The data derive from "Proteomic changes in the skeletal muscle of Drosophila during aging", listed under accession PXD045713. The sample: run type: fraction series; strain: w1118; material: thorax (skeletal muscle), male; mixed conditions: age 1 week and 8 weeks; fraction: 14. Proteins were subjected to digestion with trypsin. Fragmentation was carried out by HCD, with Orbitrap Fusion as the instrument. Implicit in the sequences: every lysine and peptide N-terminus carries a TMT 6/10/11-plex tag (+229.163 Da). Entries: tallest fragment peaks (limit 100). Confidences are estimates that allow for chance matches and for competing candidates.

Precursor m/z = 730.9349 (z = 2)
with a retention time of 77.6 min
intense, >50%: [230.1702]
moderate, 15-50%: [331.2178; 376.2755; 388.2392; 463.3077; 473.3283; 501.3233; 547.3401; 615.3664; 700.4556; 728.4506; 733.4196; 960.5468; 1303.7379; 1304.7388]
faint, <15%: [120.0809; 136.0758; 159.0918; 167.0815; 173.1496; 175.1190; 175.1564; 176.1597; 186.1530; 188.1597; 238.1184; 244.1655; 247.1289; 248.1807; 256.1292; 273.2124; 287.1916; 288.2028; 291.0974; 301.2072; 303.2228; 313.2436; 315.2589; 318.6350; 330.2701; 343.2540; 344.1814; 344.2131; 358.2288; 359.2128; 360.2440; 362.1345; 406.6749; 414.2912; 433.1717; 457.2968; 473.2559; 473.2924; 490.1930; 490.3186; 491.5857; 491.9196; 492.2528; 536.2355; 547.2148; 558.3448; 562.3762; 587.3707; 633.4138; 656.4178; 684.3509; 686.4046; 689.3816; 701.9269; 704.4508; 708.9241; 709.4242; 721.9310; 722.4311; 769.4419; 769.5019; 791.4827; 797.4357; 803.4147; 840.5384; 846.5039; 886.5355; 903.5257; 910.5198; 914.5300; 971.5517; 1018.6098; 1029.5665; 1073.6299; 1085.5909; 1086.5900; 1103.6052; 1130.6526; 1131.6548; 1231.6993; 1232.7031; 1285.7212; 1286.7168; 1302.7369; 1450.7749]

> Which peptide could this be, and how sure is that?
TGLGGLWGNK
Certainty: very strong

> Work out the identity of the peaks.
immonium W (159.0918), tag ion (230.1702), a1 (303.2228), b1 (331.2178), a2 (360.2440), y1 (376.2755), b2 (388.2392), y2-17 (473.2924), a3 (473.3283), y2 (490.3186), b3 (501.3233), y3 (547.3401), b4 (558.3448), a5 (587.3707), b5 (615.3664), a6 (700.4556), precursor-18^2 (721.9310), b6 (728.4506), y4 (733.4196), y5 (846.5039), a7 (886.5355), y6 (903.5257), b7 (914.5300), y7 (960.5468), b8 (971.5517), y8 (1073.6299), b9 (1085.5909), y9 (1130.6526), y9 13C (1131.6548)

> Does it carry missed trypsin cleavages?
Count: 0.

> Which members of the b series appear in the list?
b1, b2, b3, b4, b5, b6, b7, b8 and b9.